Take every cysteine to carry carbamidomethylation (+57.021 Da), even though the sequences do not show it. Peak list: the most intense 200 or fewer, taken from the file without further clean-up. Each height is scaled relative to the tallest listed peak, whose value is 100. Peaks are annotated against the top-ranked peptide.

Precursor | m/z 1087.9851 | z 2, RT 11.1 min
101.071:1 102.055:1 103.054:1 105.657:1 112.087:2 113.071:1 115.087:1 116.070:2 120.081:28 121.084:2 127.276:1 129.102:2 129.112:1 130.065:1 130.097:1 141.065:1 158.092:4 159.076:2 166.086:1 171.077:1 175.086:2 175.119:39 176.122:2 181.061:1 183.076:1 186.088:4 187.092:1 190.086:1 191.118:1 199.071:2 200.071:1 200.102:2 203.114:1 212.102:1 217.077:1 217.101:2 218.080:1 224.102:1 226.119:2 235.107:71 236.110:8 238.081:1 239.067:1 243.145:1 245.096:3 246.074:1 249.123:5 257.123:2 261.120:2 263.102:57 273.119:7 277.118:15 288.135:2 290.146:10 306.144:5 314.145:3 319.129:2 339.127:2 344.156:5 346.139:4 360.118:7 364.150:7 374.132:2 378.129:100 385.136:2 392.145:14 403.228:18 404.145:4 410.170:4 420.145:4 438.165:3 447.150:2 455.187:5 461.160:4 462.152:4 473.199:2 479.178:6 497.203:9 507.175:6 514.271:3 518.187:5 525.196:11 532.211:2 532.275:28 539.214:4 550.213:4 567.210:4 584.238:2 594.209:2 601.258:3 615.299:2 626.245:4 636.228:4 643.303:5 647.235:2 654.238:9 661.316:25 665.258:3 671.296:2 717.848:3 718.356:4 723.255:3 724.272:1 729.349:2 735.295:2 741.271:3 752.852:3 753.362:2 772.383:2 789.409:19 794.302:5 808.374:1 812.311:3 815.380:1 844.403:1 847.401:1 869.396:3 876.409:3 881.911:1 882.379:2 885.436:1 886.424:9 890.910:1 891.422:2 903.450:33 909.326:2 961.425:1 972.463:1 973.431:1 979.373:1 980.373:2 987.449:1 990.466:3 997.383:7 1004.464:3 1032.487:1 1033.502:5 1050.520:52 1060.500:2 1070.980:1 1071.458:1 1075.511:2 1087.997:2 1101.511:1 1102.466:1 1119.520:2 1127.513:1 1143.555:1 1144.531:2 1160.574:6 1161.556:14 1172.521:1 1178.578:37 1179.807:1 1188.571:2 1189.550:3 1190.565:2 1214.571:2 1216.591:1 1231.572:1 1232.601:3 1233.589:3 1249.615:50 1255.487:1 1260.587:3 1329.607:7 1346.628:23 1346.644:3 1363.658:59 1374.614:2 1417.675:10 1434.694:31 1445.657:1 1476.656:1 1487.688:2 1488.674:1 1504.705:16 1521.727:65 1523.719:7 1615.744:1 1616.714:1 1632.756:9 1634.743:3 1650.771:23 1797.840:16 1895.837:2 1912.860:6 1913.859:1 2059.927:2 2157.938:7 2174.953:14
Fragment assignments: 175.12: y1 +R; 290.15: y2 +D; 403.23: y3 +I; 532.28: y4 +E; 661.32: y5 +E; 789.41: y6 +K; 903.45: y7 +N; 1050.52: y8 +F; 1178.58: y9 +Q; 1249.62: y10 +A; 1363.66: y11 +N; 1434.69: y12 +A; 717.85: y12^2+; 1521.73: y13 +S; 1650.77: y14 +E; 1797.84: y15 +F; 1912.86: y16 +D; 2059.93: y17 +F; 263.10: b2 +DF; 378.13: b3 +D; 525.20: b4 +F; 654.24: b5 +E; 741.27: b6 +S; 812.31: b7 +A; 997.38: b9 +NA; 158.09: y1-NH3; 273.12: y2-NH3; 643.30: y5-H2O; 772.38: y6-NH3; 885.44: y7-H2O; 886.42: y7-NH3; 1033.50: y8-NH3; 1160.57: y9-H2O; 1161.56: y9-NH3; 1346.63: y11-NH3; 1417.68: y12-NH3; 1504.71: y13-NH3; 752.85: y13-NH3^2+; 1632.76: y14-H2O; 890.91: y15-NH3^2+; 1895.84: y16-NH3; 360.12: b3-H2O; 636.23: b5-H2O; 723.26: b6-H2O; 794.30: b7-H2O; 909.33: b8-NH3; 979.37: b9-H2O; 1255.49: b11-NH3; 235.11: a2; 497.20: a4; 626.25: a5; 2174.95: parent; 141.07: SA-H2O internal; 159.08: SA internal; 186.09: AN internal; 200.10: AQ internal; 243.15: NK internal; 249.12: FE-CO internal; 257.12: ANA internal; 277.12: FE internal; 314.15: NAQ internal; 344.16: SANA internal; 346.14: FES-H2O internal; 364.15: FES internal; 374.13: DFE-H2O internal; 392.15: DFE internal; 410.17: FDF internal; 479.18: DFES internal; 539.21: FDFE internal; 101.07: Imm-Q; 102.06: Imm-E; 112.09: Imm-R-NH3; 120.08: Imm-F; 129.11: Imm-R; 121.08: Imm-F M+1; 176.12: y1 M+1; 187.09: AN internal M+1; 236.11: a2 M+1; 718.36: y12^2+ M+1; 1913.86: y16 M+1
Proposed peptide: DFDFESANAQFNKEEIDR (very strong)
PTMs: none
Formula: C94H135N25O35
Bonds covered: 17 of 17
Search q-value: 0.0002

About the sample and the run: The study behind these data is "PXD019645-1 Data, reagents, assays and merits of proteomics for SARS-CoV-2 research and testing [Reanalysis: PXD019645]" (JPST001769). Enzyme used for proteolysis: trypsin. The peptides were measured on Orbitrap Fusion Lumos.